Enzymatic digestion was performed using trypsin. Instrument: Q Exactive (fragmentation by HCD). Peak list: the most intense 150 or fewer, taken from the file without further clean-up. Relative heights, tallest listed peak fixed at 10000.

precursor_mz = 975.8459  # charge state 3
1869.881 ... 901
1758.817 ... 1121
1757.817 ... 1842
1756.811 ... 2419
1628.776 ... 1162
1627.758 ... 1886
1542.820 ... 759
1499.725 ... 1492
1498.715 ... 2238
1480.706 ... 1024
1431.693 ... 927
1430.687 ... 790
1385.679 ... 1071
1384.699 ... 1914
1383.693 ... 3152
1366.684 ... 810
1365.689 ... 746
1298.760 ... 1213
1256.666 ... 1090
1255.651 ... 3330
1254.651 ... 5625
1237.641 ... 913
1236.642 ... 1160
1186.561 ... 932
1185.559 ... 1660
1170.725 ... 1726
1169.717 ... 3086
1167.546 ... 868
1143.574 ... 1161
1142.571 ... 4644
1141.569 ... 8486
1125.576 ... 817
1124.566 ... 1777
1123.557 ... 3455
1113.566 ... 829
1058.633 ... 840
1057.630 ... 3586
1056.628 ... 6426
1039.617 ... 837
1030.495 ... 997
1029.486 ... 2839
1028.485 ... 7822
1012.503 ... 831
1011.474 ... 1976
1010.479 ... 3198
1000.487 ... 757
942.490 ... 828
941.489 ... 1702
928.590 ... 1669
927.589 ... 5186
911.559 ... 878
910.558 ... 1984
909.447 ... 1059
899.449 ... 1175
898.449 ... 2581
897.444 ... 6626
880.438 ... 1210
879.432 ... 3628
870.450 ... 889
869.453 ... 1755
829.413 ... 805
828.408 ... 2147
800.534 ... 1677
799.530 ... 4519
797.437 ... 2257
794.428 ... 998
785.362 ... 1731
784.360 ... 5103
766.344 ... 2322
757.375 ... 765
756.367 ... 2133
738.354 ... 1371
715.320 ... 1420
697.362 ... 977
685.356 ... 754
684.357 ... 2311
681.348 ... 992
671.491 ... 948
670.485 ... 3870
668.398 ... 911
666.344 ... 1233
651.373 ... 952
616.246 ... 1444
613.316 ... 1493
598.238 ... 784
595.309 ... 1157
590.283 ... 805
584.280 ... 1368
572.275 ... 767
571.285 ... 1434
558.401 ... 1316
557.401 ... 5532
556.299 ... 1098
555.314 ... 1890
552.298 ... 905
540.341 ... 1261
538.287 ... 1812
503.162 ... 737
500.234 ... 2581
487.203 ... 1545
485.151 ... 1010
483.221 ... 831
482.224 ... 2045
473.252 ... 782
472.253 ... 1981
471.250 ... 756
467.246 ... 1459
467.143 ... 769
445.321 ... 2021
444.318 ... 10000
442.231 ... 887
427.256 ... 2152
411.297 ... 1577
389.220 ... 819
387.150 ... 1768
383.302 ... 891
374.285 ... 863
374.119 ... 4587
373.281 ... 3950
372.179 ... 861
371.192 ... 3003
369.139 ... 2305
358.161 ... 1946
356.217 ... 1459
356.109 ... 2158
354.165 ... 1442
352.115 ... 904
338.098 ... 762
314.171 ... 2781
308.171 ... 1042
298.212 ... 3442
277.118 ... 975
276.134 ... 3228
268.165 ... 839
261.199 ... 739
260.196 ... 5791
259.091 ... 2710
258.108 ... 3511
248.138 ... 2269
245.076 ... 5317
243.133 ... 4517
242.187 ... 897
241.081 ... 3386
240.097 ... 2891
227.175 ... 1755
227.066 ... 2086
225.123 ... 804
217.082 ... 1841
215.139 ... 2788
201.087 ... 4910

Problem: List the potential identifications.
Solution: EAIFEGHIMLLEDEELEQEIIALIK (confidence 99%)

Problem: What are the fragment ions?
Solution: 201.087 b(2) | 215.139 int. LE-CO | 217.082 int. ED-CO | 225.123 int. LE-H2O | 227.066 int. ED-H2O | 227.175 int. LL | 240.097 int. EQ-H2O | 241.081 int. EE-H2O | 242.187 y(2)-H2O | 243.133 int. LE | 245.076 int. ED | 258.108 int. EQ | 259.091 int. EE | 260.196 y(2) | 261.199 y(2) 13C | 277.118 int. FE | 298.212 int. IIA | 308.171 int. GHI | 314.171 b(3) | 356.109 int. EDE-H2O | 356.217 int. LLE | 358.161 int. LED | 369.139 int. EQE-H2O | 371.192 int. LEQ | 373.281 y(3) | 374.119 int. EDE | 374.285 y(3) 13C | 387.150 int. EQE | 411.297 int. IIAL | 427.256 int. EIIA | 444.318 y(4) | 445.321 y(4) 13C | 487.203 int. LEDE | 500.234 int. ELEQ | 503.162 int. EDEE | 557.401 y(5) | 558.401 y(5) 13C | 571.285 b(10)++ | 572.275 b(5)-H2O | 590.283 b(5) | 670.485 y(6) | 671.491 y(6) 13C | 756.367 a(7) | 757.375 a(7) 13C | 766.344 b(7)-H2O | 784.360 b(7) | 785.362 b(7) 13C | 799.530 y(7) | 800.534 y(7) 13C | 869.453 a(8) | 870.450 a(8) 13C | 879.432 b(8)-H2O | 880.438 b(8)-H2O 13C | 897.444 b(8) | 898.449 b(8) 13C | 899.449 b(8) 13C2 | 910.558 y(8)-NH3 | 911.559 y(8)-NH3 13C | 927.589 y(8) | 928.590 y(8) 13C | 1000.487 a(9) | 1010.479 b(9)-H2O | 1011.474 b(9)-H2O 13C | 1028.485 b(9) | 1029.486 b(9) 13C | 1030.495 b(9) 13C2 | 1056.628 y(9) | 1057.630 y(9) 13C | 1058.633 y(9) 13C2 | 1123.557 b(10)-H2O | 1124.566 b(10)-H2O 13C | 1125.576 b(10)-H2O 13C2 | 1141.569 b(10) | 1142.571 b(10) 13C | 1143.574 b(10) 13C2 | 1169.717 y(10) | 1170.725 y(10) 13C | 1236.642 b(11)-H2O | 1237.641 b(11)-H2O 13C | 1254.651 b(11) | 1255.651 b(11) 13C | 1298.760 y(11) | 1365.689 b(12)-H2O | 1366.684 b(12)-H2O 13C | 1383.693 b(12) | 1384.699 b(12) 13C | 1480.706 b(13)-H2O | 1498.715 b(13) | 1499.725 b(13) 13C | 1542.820 y(13) | 1627.758 b(14) | 1756.811 b(15) | 1757.817 b(15) 13C | 1758.817 b(15) 13C2 | 1869.881 b(16)